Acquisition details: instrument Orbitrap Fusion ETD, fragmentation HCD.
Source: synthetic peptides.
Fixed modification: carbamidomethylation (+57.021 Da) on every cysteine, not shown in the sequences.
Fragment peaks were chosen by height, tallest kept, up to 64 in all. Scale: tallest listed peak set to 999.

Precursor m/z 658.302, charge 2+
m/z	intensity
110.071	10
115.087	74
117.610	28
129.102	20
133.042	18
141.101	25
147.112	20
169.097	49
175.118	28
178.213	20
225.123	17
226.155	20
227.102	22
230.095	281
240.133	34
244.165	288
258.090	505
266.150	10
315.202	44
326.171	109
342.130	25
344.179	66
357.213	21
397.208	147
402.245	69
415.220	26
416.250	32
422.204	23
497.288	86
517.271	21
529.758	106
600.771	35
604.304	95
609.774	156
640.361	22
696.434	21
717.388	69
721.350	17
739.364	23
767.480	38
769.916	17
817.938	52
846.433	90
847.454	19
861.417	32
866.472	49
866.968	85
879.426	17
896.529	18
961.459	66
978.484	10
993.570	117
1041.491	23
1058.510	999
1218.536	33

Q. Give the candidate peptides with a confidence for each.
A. PCPDEISDVQR
Reliability: very high, 99%

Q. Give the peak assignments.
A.
- y1, 175.118
- y3, 402.245
- y4, 517.271
- y5, 604.304
- y6, 717.388
- y7, 846.433
- y8, 961.459
- y9, 1058.510
- y9^2, 529.758
- y10, 1218.536
- y10^2, 609.774
- b2, 258.090
- y9-NH3, 1041.491
- y10-H2O^2, 600.771
- a2, 230.095
- PDE internal, 342.130
- ISDV internal, 415.220
- immonium C(cam), 133.042

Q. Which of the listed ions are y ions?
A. y1, y3, y4, y5, y6, y7, y8, y9 and y10.

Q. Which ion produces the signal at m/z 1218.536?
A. The identity of the m/z 1218.536 peak is y10: the last 10 residues (CPDEISDVQR), charge 1+.

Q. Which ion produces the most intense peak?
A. m/z 1058.510 is assigned as y9, that is, the last 9 residues (PDEISDVQR), charge 1+.